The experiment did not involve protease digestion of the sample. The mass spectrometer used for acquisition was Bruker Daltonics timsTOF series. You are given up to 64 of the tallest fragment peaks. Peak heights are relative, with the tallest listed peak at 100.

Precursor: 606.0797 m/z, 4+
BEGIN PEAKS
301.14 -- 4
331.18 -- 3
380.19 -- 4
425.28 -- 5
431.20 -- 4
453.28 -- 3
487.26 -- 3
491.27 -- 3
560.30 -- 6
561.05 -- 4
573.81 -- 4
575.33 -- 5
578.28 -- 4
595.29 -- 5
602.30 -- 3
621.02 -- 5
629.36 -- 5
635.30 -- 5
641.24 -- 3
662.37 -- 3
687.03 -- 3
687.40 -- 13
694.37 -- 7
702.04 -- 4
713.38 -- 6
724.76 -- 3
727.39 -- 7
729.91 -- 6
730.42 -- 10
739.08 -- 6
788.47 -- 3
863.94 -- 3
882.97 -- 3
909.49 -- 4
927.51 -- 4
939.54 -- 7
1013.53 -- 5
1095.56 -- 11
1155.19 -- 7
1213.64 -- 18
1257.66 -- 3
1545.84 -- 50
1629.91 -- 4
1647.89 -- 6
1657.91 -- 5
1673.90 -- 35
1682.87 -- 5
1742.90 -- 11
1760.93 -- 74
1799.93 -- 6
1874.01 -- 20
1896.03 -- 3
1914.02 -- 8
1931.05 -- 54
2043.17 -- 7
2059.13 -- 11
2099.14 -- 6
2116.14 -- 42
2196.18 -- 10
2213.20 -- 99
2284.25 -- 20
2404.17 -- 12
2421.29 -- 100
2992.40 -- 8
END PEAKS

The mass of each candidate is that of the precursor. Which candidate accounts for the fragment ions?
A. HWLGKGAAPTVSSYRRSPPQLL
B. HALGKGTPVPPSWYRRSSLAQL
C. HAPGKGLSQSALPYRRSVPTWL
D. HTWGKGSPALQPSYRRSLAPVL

C
b and y ions matched in the spectrum: 4 for A, 4 for B, 15 for C and 1 for D.

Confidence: 0.99
Annotation:
b(7)++	331.18
PGKGL internal	453.28
b(5)	491.27
y(18)+++	687.03
y(11)++	694.37
b(20)+++	702.04
y(12)++	729.91
b(8)-H2O	730.42
y(10)-NH3	1257.66
y(13)	1545.84
y(14)	1673.90
y(15)-H2O	1742.90
y(15)	1760.93
y(16)	1874.01
y(17)-NH3	1914.02
y(17)	1931.05
y(18)	2059.13
y(19)-NH3	2099.14
y(19)	2116.14
y(20)-NH3	2196.18
y(20)	2213.20
y(21)	2284.25
precursor	2421.29